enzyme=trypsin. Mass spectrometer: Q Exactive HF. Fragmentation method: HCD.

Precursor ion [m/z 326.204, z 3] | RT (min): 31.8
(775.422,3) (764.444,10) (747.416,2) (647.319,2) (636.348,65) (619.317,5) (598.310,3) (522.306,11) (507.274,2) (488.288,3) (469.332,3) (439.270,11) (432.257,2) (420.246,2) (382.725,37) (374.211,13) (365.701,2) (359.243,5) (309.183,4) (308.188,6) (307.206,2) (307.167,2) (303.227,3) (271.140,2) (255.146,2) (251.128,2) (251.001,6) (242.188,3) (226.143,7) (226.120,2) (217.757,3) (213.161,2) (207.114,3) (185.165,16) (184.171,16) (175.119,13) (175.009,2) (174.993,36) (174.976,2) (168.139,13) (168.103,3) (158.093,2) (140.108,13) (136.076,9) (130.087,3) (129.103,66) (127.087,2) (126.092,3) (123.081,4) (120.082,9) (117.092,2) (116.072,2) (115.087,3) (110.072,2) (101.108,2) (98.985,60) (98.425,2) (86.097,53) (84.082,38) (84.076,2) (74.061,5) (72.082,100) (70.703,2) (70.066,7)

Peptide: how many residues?
Its length is 7 residues.

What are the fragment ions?
y1+ +R: 175.119
y2+ +K[Propionyl]: 359.243
y3+ +Y: 522.306
y4+ +N: 636.348
y5+ +K: 764.444
y5++: 382.725
y6++ +I: 439.270
b2+ +VI: 213.161
y1-NH3+: 158.093
y4-NH3+: 619.317
y5-NH3+: 747.416
y5-NH3++: 374.211
a2+: 185.165
internal-IK: 242.188
immonium V: 72.082
immonium K-NH3: 84.082
immonium L/I: 86.097
immonium K: 101.108
immonium Y: 136.076

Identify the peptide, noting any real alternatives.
{"VIKNYK[Propionyl]R": "high, 90%"}

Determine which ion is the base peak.
The peak at m/z 72.082 is the ion immonium V, which here means the immonium ion of valine.

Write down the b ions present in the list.
b2.

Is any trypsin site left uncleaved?
Count: 1. Location: after K3.